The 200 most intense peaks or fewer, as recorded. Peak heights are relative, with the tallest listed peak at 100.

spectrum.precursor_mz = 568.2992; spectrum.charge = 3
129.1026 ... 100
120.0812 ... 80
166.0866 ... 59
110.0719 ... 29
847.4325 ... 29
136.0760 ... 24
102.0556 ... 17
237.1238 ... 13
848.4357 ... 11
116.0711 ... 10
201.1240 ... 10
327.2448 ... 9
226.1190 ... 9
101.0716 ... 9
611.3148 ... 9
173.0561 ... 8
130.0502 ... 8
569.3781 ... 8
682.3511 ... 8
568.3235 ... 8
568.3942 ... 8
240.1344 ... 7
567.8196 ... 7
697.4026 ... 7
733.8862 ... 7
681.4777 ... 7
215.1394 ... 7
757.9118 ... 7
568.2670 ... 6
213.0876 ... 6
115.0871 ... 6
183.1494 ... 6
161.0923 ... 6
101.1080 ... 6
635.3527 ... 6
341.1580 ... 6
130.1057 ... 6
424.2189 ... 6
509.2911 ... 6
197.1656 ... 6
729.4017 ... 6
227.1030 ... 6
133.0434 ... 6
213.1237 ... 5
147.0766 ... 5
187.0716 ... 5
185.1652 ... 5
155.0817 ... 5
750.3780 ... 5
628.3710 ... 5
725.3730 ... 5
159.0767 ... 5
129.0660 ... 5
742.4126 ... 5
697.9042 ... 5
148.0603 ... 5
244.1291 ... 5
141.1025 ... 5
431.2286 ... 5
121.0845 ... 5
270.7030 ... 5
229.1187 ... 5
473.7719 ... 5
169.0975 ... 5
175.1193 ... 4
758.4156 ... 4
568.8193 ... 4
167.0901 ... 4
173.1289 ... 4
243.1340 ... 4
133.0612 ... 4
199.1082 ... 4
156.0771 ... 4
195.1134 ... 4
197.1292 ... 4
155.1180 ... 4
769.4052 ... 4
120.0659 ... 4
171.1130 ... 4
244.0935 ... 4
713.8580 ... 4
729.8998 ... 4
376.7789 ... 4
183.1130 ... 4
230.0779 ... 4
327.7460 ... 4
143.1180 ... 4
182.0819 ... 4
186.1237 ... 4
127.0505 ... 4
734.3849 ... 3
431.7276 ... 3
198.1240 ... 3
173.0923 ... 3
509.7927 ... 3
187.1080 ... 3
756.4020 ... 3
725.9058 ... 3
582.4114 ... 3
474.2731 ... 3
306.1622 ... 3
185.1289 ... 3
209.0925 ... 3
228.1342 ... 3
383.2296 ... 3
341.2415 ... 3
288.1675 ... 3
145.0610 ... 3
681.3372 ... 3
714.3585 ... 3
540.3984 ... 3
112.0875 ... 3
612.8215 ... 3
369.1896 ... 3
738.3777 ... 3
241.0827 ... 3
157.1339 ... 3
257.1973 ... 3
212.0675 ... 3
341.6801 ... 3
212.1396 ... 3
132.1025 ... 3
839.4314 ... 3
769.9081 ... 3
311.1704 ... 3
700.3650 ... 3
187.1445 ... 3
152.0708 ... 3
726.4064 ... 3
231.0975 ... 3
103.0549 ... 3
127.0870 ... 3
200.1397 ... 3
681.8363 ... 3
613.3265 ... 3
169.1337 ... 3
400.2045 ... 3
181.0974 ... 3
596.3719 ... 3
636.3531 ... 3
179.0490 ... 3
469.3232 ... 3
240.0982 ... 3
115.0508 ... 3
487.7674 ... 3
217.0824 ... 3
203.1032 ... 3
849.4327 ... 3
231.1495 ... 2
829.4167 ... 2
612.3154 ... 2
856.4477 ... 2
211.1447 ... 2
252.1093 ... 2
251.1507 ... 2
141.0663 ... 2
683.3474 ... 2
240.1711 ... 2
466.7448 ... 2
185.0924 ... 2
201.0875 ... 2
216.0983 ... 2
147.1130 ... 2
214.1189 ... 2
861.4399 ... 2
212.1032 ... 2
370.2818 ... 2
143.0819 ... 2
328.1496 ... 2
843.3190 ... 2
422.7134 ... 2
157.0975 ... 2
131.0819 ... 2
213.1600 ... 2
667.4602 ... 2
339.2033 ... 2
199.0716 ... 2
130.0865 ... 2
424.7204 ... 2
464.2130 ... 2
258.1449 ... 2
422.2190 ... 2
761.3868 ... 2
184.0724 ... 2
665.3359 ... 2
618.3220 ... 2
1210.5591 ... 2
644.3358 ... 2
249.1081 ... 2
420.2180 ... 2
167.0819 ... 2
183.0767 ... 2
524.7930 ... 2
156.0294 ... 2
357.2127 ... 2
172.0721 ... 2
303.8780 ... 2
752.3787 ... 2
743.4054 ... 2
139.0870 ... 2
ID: KKLEENNPDRIEAF (0.99)
Monoisotopic mass: 1701.8686 Da | Error: +4.2 ppm | Intensity explained: 42% | Observed mass: 1701.876 Da | Stretches of unproven order: I11-E12
Annotated peaks:
mz,ion
129.1026,b2++
120.0812,immonium F
166.0866,y1+
847.4325,y7+
102.0556,immonium E
237.1238,y2+
848.4357,y7+ M+1
611.3148,int. PDRIE
682.3511,int. PDRIEA
733.8862,b12++
215.1394,int. LE-CO
213.0876,int. PD
101.1080,a1+
635.3527,y5+
424.2189,y7++
750.3780,y6+
628.3710,b5+
742.4126,b6+
121.0845,immonium F M+1
167.0901,y1+ M+1
243.1340,int. LE
769.4052,b13++
244.0935,int. EN
734.3849,b12++ M+1
173.0923,int. EA-CO
112.0875,immonium R-NH3
612.8215,b10++
369.1896,int. PDR
257.1973,b2+
839.4314,b7-NH3+
769.9081,b13++ M+1
613.3265,b10++ M+1
636.3531,y5+ M+1
849.4327,y7+ M+2
829.4167,y7-H2O+
612.3154,int. PDRIE M+1
856.4477,b7+
240.1711,b2-NH3+
185.0924,int. PD-CO
201.0875,int. EA
216.0983,int. EN-CO
212.1032,int. NP
370.2818,b3+
424.7204,y7++ M+1
618.3220,y5-NH3+
420.2180,b7-NH3++
183.0767,int. EA-H2O

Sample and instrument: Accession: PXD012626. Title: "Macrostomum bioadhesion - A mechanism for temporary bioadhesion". The analysed material came from Macrostomum lignano. Sample conditions: strain: DV1; material: tail tissue; extract: deglycosylated. Proteolysis was carried out with Lys-N. The spectra come from Q Exactive, and fragmentation was by HCD.